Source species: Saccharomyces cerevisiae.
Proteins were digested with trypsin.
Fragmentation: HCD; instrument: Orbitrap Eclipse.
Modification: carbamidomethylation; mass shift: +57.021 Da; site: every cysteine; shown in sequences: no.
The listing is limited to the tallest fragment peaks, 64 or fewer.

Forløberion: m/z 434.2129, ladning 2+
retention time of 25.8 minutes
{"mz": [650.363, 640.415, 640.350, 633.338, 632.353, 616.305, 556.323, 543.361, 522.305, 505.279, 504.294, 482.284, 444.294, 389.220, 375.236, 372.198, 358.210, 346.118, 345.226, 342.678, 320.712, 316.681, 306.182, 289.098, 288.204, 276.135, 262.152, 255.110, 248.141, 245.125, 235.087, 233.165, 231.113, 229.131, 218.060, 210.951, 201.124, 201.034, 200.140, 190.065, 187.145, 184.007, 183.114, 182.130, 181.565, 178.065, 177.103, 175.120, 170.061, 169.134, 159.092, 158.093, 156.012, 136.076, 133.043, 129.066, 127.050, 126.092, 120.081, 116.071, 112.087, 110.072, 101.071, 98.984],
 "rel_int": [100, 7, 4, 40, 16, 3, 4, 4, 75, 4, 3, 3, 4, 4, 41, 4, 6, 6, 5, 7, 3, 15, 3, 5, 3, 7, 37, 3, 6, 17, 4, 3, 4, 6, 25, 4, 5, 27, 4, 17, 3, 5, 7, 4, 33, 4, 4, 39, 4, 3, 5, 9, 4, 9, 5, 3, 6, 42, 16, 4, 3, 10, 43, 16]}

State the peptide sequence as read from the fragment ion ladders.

The precursor ion at m/z 434.2129 carries charge 2+, so its neutral mass is 866.411 Da.

y ladder, starting at 19.018 for water plus a proton, read from the C-terminus:
y1 175.120: +156.102 = R
y2 262.152: +87.032 = S
y3 375.236: +113.084 = L/I
y4 522.305: +147.069 = F
y5 650.363: +128.058 = Q
Delta mass, final y ion to intact peptide (MH+): 217.06 = a gap that could be C(+57.02) + G

b series, reading in from the N-terminus, initial value a proton (1.007):
b2 218.060: +217.053 = a gap that could be C(+57.02) + G
b3 346.118: +128.058 = Q

These steps get as far as {217.053}QFLSR, leaving the gaps open. Any L could be I.

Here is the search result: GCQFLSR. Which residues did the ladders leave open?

Gap 217.053 -> GC[Carbamidomethyl] (217.052)
Calculated mass 866.407 Da; observed 866.411 Da.

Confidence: near certain, 99%
Peaks accounted for: y1 = 175.120, y2 = 262.152, y3 = 375.236, y4 = 522.305, y5 = 650.363, b2 = 218.060, b3 = 346.118, y1-NH3 = 158.093, y2-NH3 = 245.125, y3-NH3 = 358.210, y4-H2O = 504.294, y4-NH3 = 505.279, y5-H2O = 632.353, y5-NH3 = 633.338, y5-H2O^2 = 316.681, a2 = 190.065, int. LS-H2O = 183.114, int. LS = 201.124, int. QF-CO = 248.141, int. QF = 276.135, int. CQ = 289.098, int. QFL = 389.220, imm. Q = 101.071, imm. R-NH3 = 112.087, imm. F = 120.081, imm. C(cam) = 133.043